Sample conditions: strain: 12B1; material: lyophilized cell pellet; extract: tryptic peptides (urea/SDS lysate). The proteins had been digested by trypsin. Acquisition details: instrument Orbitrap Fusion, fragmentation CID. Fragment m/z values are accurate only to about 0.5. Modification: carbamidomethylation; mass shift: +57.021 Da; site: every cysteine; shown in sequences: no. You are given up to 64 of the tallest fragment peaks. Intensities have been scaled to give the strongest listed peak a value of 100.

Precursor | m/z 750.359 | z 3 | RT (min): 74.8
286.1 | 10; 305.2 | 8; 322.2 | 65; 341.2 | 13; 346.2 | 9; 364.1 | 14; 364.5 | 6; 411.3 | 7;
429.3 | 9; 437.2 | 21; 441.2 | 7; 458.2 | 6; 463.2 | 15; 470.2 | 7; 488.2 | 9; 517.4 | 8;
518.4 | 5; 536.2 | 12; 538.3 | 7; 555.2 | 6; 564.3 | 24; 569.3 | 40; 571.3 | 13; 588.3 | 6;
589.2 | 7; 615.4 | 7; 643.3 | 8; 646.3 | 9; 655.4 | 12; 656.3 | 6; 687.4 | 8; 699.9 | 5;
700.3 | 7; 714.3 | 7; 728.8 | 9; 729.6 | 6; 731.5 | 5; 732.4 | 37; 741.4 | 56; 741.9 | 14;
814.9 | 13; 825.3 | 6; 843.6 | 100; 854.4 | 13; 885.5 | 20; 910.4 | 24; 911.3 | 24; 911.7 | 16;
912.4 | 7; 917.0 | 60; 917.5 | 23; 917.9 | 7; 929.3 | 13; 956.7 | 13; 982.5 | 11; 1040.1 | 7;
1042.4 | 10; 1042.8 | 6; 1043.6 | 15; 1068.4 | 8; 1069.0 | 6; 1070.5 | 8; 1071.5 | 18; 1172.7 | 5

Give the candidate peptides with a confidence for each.
LGDMFGETSSVEATHVAPTATK [near certain]

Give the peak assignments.
286.1 [b3], 463.2 [y9^2+], 517.4 [y5], 536.2 [a5], 564.3 [b5], 571.3 [y6-NH3], 588.3 [y6], 655.4 [y19^3+], 687.4 [y7], 699.9 [y14^2+], 732.4 [b7-H2O], 741.4 [y15-H2O^2+], 814.9 [y16^2+], 843.6 [y17^2+], 910.4 [a9], 917.0 [y18^2+], 982.5 [y19^2+], 1040.1 [y20^2+], 1068.4 [y21^2+]

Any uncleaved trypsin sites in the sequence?
There are none.

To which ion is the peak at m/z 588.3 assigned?
Assignment for m/z 588.3: y6, i.e. the last 6 residues (APTATK), charge 1+.

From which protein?
Peptidase S59 domain-containing protein (AB1Y20_002790, A0AB34JCT1), residues 725 to 746.

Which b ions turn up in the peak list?
b3 and b5.